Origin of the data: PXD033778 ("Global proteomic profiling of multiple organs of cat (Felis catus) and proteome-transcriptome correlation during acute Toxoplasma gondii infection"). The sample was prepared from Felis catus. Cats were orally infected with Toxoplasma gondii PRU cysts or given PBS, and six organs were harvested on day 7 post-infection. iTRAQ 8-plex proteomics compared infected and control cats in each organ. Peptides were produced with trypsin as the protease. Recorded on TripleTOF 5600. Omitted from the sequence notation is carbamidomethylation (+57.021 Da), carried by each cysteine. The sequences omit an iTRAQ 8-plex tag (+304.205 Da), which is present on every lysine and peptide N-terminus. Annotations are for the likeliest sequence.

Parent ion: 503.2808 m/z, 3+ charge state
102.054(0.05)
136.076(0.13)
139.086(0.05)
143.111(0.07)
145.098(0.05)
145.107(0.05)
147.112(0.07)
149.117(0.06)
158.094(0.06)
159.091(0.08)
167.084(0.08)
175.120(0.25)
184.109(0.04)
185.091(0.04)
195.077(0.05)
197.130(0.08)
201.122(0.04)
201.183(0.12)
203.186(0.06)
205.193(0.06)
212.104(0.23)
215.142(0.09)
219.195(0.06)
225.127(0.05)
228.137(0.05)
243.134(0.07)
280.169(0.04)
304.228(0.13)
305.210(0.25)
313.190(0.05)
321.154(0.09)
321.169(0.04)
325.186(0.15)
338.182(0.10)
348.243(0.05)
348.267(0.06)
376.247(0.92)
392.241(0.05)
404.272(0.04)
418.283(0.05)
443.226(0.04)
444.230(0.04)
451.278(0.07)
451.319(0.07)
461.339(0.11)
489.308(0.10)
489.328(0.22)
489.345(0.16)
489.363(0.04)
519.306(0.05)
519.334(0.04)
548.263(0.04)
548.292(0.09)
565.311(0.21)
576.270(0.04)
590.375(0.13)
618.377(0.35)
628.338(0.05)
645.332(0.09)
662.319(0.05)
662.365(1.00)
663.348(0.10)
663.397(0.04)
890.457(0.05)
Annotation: 175.120 is y1; 338.182 is y2; 565.311 is y4; 662.365 is y5; 890.457 is y7; 376.247 is b1; 489.328 is b2; 618.377 is b3; 158.094 is y1-NH3; 321.154 is y2-NH3; 548.292 is y4-NH3; 645.332 is y5-NH3; 461.339 is a2; 590.375 is a3; 184.109 is internal PN-CO; 212.104 is internal PN; 243.134 is internal LE; 325.186 is internal PNL; 102.054 is immonium E; 136.076 is immonium Y; 305.210 is tag ion
Proposed sequence: ALELDPNLYR
Probability: 0.99
Intensity explained: 63%
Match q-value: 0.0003
Measured neutral mass: 1506.821 Da